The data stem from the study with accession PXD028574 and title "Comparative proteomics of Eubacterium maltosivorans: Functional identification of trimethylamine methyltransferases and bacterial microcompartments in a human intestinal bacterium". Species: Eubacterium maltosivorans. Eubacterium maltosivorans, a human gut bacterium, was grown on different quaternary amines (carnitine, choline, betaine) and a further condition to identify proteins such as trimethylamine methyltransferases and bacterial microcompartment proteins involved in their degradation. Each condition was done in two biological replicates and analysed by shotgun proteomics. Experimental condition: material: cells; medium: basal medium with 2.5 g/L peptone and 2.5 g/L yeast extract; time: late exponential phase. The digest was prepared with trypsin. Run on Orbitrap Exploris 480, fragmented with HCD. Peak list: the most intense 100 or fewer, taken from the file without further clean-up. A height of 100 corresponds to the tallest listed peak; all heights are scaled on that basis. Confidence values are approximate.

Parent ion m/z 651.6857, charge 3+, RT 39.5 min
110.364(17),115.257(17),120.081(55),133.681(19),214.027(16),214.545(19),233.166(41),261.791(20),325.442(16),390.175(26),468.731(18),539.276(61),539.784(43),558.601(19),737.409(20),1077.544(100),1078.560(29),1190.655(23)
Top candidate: FIFNQILPQDMGFVKR
Estimated confidence: 0.60
Also possible: none in contention
Precursor neutral mass: 1952.035 Da
Explained peaks: F immonium 120.081; a2 233.166; internal-FNQ 390.175; y9++ 539.276; y6 737.409; y9 1077.544; y10 1190.655